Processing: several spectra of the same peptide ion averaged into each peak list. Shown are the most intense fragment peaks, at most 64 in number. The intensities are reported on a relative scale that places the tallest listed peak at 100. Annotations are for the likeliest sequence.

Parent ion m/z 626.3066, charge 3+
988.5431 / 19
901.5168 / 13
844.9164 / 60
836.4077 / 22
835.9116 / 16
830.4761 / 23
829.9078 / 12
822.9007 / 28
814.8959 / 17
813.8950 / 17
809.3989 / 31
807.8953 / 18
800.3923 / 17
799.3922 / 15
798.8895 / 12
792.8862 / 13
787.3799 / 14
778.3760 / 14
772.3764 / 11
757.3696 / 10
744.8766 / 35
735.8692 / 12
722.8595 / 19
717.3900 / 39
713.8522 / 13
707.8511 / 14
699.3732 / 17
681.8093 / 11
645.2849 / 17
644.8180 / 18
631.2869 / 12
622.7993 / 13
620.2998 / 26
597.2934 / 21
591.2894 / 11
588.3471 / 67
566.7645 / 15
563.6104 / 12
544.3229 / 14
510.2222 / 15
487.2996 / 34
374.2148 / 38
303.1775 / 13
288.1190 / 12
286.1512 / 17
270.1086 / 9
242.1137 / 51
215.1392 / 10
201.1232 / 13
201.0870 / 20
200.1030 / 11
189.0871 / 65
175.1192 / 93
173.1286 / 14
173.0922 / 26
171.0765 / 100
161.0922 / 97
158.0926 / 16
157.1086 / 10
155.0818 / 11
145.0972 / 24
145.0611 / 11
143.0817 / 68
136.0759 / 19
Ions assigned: y1 = 175.1192; y2 = 303.1775; y3 = 374.2148; y4 = 487.2996; y5 = 588.3471; y6 = 717.3900; y7 = 830.4761; y8 = 901.5168; y9 = 988.5431; y14²⁺ = 809.3989; y15²⁺ = 844.9164; y15³⁺ = 563.6104; y16³⁺ = 597.2934; b2 = 189.0871; y1-H2O = 157.1086; y1-NH3 = 158.0926; y2-NH3 = 286.1512; y6-H2O = 699.3732; y14-H2O²⁺ = 800.3923; y15-H2O²⁺ = 835.9116; y15-NH3²⁺ = 836.4077; b2-H2O = 171.0765; b3-H2O = 242.1137; a2 = 161.0922; precursor-H2O³⁺ = 620.2998; internal TA-CO = 145.0972; internal TA-H2O = 155.0818; internal TA = 173.0922; internal SI-CO = 173.1286; internal AQ = 200.1030; internal SI = 201.1232; internal TL = 215.1392; immonium Y = 136.0759
Likeliest peptide: STAESIVYSALETLAQR with a potassium ion in place of a proton (+37.956 Da); the site is not settled (confidence 0.99)
From protein: Small ribosomal subunit protein uS7 (rpsG, P02359); Residues: 37-53; Protein's organism: Escherichia coli

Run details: Species sampled: Escherichia coli. Note that fragmentation was by HCD.